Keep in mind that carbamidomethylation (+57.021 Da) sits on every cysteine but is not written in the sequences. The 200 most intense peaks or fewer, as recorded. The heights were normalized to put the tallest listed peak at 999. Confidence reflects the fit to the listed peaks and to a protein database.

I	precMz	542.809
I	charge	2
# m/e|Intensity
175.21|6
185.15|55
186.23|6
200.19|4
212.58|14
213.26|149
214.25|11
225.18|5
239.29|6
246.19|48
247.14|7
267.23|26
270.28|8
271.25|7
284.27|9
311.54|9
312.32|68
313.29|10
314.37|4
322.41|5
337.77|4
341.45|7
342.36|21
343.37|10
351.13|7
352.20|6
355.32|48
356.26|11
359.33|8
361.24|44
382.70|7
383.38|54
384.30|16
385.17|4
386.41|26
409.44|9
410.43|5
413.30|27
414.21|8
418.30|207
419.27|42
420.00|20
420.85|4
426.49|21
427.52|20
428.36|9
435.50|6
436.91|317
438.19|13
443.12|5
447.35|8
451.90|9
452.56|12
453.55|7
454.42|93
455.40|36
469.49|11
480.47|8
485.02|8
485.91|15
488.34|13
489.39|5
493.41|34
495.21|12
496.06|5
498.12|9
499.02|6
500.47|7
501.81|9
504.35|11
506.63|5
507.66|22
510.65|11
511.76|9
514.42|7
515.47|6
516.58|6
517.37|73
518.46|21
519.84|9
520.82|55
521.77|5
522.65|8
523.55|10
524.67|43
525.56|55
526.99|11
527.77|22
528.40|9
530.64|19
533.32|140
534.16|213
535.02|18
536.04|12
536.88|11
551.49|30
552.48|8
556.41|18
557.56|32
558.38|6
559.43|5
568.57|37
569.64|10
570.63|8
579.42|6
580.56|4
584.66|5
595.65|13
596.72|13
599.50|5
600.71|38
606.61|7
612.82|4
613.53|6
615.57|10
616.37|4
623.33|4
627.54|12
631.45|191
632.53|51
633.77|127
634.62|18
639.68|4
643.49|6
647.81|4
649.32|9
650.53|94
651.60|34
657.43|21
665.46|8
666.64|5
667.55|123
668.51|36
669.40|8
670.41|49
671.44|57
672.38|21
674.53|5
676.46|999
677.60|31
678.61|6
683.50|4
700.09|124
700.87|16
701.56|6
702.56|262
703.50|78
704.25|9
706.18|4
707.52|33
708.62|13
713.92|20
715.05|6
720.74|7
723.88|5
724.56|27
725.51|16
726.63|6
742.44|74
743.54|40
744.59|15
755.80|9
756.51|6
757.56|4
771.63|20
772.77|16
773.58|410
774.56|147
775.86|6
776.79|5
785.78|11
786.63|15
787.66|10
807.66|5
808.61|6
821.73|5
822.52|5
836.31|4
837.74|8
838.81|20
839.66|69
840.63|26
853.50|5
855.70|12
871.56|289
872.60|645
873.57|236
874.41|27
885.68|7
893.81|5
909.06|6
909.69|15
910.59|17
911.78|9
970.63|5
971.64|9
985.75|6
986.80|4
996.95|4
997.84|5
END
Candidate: VLVAANVGDAR
Confidence: firm, 99%
Modifications: none
Measured neutral mass: 1083.603 Da
Stretches of unproven order: A10-R11
Peaks accounted for:
* 246.19 = y2
* 361.24 = y3
* 418.30 = y4
* 517.37 = y5
* 631.45 = y6
* 702.56 = y7
* 773.58 = y8
* 872.60 = y9
* 436.91 = y9++
* 493.41 = y10++
* 213.26 = b2
* 312.32 = b3
* 383.38 = b4
* 454.42 = b5
* 568.57 = b6
* 667.55 = b7
* 724.56 = b8
* 839.66 = b9
* 551.49 = b6-NH3
* 650.53 = b7-NH3
* 707.52 = b8-NH3
* 355.32 = a4
* 534.16 = parent-H2O++
* 384.30 = b4 isotope
* 419.27 = y4 isotope
* 455.40 = b5 isotope
* 518.46 = y5 isotope
* 552.48 = b6-NH3 isotope
* 569.64 = b6 isotope
* 632.53 = y6 isotope
* 651.60 = b7-NH3 isotope
* 668.51 = b7 isotope
* 703.50 = y7 isotope
* 708.62 = b8-NH3 isotope
* 725.51 = b8 isotope
* 774.56 = y8 isotope
* 840.63 = b9 isotope
* 873.57 = y9 isotope

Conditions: The sample analysed here came from Selaginella moellendorffii. Proteolysis was carried out with trypsin. Instrument: Orbitrap Fusion Lumos. Fragments were measured at unit resolution, so match them within 0.5 m/z.